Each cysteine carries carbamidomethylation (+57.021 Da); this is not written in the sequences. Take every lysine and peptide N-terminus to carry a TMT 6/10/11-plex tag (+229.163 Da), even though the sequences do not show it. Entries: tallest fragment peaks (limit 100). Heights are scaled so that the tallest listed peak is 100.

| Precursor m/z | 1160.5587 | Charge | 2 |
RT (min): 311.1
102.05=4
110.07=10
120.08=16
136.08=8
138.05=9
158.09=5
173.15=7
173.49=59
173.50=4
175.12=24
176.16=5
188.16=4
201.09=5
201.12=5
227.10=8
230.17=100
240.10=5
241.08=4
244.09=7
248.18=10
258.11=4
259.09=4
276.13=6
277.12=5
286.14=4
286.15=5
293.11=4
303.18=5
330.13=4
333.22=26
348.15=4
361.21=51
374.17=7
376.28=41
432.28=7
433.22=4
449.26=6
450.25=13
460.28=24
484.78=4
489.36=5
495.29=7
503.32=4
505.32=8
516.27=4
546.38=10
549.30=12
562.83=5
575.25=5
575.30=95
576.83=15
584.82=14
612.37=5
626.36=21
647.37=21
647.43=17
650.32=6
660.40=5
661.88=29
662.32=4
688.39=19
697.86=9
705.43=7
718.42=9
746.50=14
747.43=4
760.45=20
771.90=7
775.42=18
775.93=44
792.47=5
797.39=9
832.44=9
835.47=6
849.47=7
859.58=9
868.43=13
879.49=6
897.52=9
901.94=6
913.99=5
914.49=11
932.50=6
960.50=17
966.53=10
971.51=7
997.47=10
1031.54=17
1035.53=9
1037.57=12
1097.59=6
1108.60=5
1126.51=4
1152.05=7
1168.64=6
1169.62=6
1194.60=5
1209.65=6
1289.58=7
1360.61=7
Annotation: y(1) +R at 175.12, y(2) +Q at 303.18, y(3) +F at 450.25, y(5) +AE at 650.32, y(6) +F at 797.39, y(7) +A at 868.43, y(8) +E at 997.47, y(9) +E at 1126.51, y(10) +Y at 1289.58, y(11) +A at 1360.61, b(1) +M at 361.21, b(2) +V at 460.28, b(3) +D at 575.30, b(4) +L at 688.39, b(5) +S at 775.42, b(6) +G at 832.44, b(7) +Q at 960.50, b(8) +A at 1031.54, b(9) +Y at 1194.60, y(1)-NH3 at 158.09, y(2)-NH3 at 286.15, y(3)-NH3 at 433.22, a(1) at 333.22, a(2) at 432.28, a(4) at 660.40, a(5) at 747.43, a(7) at 932.50, precursor-NH3²⁺ at 1152.05, internal-EEA at 330.13, internal-EAF at 348.15, imm. E at 102.05, imm. F at 120.08, imm. Y at 136.08, tag ion at 230.17
Candidates, best first:
* MVDLSGQAYEEAFAEFQR: 0.99
Modifications: only the fixed ones
Formula: C100[13C]4H155N24[15N]O33S
Mass error: -0.7 ppm
Intensity explained: 46%
Bonds covered: 16 of 17
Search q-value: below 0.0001
Precursor neutral mass: 2319.103 Da
Residues whose order the peaks leave open: A14-E15

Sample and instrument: Sample from Sus scrofa domesticus. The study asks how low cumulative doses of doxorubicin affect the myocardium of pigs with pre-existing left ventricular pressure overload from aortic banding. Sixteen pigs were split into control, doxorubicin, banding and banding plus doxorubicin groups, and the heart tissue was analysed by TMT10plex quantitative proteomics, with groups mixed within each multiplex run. Experimental condition: strain: Large White; material: myocardial tissue. Peptides were produced with trypsin as the protease. Instrument used: Orbitrap Fusion. Fragmentation used: HCD.